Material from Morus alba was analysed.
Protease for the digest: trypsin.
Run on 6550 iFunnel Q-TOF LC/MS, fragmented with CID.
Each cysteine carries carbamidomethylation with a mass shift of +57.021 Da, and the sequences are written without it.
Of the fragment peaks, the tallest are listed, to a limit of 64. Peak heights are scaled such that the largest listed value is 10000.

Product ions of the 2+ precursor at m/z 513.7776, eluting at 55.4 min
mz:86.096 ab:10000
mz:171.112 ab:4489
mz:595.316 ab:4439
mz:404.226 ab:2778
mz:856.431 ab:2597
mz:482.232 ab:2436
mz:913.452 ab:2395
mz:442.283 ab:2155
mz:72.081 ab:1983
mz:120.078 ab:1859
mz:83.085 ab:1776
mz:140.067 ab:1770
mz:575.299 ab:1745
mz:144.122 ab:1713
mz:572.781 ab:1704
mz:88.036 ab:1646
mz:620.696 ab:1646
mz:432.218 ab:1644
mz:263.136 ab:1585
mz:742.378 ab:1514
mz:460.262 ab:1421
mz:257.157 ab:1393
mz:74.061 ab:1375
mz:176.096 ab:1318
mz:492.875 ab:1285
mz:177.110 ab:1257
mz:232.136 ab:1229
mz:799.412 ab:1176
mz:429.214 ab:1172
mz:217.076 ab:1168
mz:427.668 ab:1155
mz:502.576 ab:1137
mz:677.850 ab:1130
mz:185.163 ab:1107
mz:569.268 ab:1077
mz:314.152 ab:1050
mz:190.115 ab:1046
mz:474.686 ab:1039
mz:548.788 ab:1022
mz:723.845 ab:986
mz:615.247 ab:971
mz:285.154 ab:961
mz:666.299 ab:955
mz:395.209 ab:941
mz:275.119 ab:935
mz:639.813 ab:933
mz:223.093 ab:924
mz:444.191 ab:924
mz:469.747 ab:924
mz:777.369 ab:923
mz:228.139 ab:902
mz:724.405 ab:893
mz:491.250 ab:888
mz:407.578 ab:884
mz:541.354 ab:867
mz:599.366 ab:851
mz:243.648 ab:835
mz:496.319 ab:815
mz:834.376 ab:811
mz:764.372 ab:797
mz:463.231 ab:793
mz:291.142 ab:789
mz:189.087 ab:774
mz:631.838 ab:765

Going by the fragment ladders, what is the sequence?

Given a precursor m/z of 513.7776 and a charge of 2+, the neutral mass equals 1025.541 Da.

y-ion ladder, read starting at the C-terminus, from H2O plus a proton (19.018):
y2 232.136: +213.118 = maybe G + R, or N + V; order not shown
y3 395.209: +163.073 = Y
y4 482.232: +87.023 = S
y5 595.316: +113.084 = L/I
y6 742.378: +147.062 = F
y7 799.412: +57.034 = G
y8 856.431: +57.019 = G
y9 913.452: +57.021 = G
Gap from the last y ion to MH+: 113.10 = L/I

Stepping through the b ions from the N-terminus, beginning from a proton (1.007):
b2 171.112: +170.105 = maybe A + V, or G + L/I; order not shown
b3 228.139: +57.027 = G
b4 285.154: +57.015 = G
b5 432.218: +147.064 = F

Result: LGGGFLSY[213.118], incomplete where a mass is shown. Leu and Ile weigh the same, so both are written L.

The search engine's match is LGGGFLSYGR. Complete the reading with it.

213.118 Da is GR, whose residues add up to 213.123.
Total: 1025.529 Da calculated, 1025.541 Da from the precursor.

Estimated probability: 90%
Ions assigned:
y2 232.14
y3 395.21
y4 482.23
y5 595.32
y6 742.38
y7 799.41
y8 856.43
y9 913.45
b2 171.11
b3 228.14
b4 285.15
b5 432.22
a4 257.16
a5 404.23
imm L/I 86.10
imm F 120.08